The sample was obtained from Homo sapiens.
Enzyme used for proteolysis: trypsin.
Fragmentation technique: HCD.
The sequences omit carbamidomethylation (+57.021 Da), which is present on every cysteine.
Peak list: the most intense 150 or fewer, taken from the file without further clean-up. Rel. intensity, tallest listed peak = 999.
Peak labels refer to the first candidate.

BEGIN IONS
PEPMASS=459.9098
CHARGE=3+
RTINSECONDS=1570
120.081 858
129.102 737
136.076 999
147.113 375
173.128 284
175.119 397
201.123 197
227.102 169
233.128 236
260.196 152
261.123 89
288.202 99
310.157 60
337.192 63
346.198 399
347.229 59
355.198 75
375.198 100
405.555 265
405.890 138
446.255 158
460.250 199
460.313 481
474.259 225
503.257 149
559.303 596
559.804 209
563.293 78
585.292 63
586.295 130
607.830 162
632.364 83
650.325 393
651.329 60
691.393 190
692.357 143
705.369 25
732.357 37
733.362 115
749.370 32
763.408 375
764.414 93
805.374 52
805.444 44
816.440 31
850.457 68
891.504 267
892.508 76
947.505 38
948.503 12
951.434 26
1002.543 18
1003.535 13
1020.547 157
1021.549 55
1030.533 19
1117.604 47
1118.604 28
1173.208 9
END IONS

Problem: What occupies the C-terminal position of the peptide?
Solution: The residue is arginine (R).

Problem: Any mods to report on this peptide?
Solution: None.

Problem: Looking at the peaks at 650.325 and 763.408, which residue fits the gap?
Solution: Measured gap 113.083 versus residue mass 113.084: a match to leucine or isoleucine (L/I).

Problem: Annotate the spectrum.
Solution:
imm F 120.081
imm Y 136.076
y1 175.119
int. PE 227.102
a2 233.128
b2 261.123
int. PEK 355.198
y3 375.198
y10+++ 405.555
y10+++ M+1 405.890
y7++ 446.255
y4 503.257
y9++ 559.303
y9++ M+1 559.804
y10++ 607.830
y5 650.325
y5 M+1 651.329
y6 763.408
y6 M+1 764.414
y7 891.504
y7 M+1 892.508
y8-H2O 1002.543
y8 1020.547
y8 M+1 1021.549
y9 1117.604
y9 M+1 1118.604

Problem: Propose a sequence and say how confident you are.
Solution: YPPEKLFQAER
Match confidence: 99%
Could also be: none